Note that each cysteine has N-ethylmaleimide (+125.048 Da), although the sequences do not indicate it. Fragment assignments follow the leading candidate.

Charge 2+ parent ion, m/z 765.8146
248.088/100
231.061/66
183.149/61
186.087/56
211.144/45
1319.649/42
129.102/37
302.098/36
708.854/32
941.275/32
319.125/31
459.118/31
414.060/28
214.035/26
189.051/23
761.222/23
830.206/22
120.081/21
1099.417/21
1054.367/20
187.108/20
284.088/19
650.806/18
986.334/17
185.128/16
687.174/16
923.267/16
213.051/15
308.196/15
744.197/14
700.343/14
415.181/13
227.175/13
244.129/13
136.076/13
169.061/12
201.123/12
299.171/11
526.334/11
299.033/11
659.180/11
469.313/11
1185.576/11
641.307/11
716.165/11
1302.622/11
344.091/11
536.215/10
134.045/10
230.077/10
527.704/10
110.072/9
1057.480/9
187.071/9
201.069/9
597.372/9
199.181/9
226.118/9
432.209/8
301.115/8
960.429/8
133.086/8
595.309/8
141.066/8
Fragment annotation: y1 = 134.045 | y2 = 248.088 | y3 = 319.125 | y4 = 432.209 | b2 = 344.091 | b3 = 459.118 | b4 = 687.174 | b5 = 744.197 | b6 = 986.334 | b7 = 1099.417 | y2-H2O = 230.077 | y2-NH3 = 231.061 | y3-H2O = 301.115 | y3-NH3 = 302.098 | y4-NH3 = 415.181 | a1 = 201.069 | a4 = 659.180 | internal LAN = 299.171 | internal K[GG]LL = 469.313 | internal GK[GG]LL = 526.334 | internal CGK[GG]L = 641.307
Matches: {"CDDCGK[GG]LLAND": 0.99}
Modified residues: a diglycine remnant of ubiquitin on K6
Share of listed intensity explained: 36%
Bonds covered: 9 of 10
Taxon: Caenorhabditis elegans
Specificity: one end was not made by the enzyme
Stretches of unproven order: C1-D2

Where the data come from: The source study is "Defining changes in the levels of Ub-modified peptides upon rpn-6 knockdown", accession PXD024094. Sample organism: Caenorhabditis elegans. Study of how proteasome loss changes ubiquitinated peptides in young adult Caenorhabditis elegans. Day-5 adult worms were fed control vector RNAi or rpn-6 RNAi, and diGly-modified peptides were enriched and quantified label-free. Sample conditions: material: whole worms; genotype: wild type; time: day 5 of adulthood; extract: diGly (K-ε-GG) peptide enrichment; treatment: rpn-6 RNAi. The peptides result from digestion with trypsin. Run on Q Exactive HF, fragmented with HCD.